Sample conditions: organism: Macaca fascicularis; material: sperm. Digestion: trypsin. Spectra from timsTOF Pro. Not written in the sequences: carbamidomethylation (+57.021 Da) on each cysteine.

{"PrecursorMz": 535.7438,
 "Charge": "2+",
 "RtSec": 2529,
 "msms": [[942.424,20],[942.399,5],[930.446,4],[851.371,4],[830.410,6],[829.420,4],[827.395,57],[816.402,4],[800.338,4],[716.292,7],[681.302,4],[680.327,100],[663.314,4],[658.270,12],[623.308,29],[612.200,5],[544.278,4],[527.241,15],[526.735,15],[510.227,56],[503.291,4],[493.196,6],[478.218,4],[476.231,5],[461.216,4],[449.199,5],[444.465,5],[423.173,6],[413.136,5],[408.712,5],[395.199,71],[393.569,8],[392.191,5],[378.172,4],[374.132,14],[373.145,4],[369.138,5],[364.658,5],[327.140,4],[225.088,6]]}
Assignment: QDFGLDGYR 99%
Modifications: none | Chemical formula: C47H67N13O16 | Precursor error: -9.2 ppm | Explained intensity: 77% | Bond coverage: 6 of 8 | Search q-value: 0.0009 | Neutral mass: 1069.473 Da | Cleavage: one end was not made by the enzyme
Peak labels: 680.327 -> y6, 395.199 -> y3, 827.395 -> y7, 510.227 -> y4, 623.308 -> y5, 942.424 -> y8, 526.735 -> precursor-H2O++, 527.241 -> precursor-H2O++ M+1, 374.132 -> b3-NH3, 658.270 -> b6-H2O, 493.196 -> y4-NH3, 449.199 -> int(LDGY), 378.172 -> y3-NH3, 373.145 -> b3-H2O